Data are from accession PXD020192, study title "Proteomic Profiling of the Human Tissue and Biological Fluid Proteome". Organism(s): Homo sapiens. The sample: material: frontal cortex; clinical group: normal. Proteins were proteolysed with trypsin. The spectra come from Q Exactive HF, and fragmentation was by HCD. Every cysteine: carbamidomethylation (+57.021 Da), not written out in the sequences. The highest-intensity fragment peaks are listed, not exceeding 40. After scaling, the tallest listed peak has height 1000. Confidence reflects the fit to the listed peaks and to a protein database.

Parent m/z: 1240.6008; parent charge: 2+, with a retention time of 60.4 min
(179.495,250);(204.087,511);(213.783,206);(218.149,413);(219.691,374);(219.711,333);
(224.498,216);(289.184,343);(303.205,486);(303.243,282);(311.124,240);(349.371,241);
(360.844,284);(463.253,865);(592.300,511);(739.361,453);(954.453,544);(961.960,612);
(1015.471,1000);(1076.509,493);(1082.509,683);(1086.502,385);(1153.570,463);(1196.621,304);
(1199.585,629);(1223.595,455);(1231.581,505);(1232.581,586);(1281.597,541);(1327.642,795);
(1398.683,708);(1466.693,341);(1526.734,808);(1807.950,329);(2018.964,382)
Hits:
- LSELDDRADALQAGASQFESSAAK, probability 0.99
Elemental formula: C103H166N30O41; Mass error: +1.8 ppm; Backbone bonds with an ion: 12 of 23; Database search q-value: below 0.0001; From protein: Vesicle-associated membrane protein 1 (VAMP1, P23763); Residues: 62-85; Measured neutral mass: 2479.187 Da
Peak annotations:
mz,ion
218.149,y2
289.184,y3
463.253,y5
592.300,y6
739.361,y7
954.453,y9
961.960,y19^2
1015.471,b9
1082.509,y11
1086.502,b10
1199.585,b11
1231.581,parent-H2O^2
1281.597,y13
1327.642,b12
1398.683,b13
1526.734,b15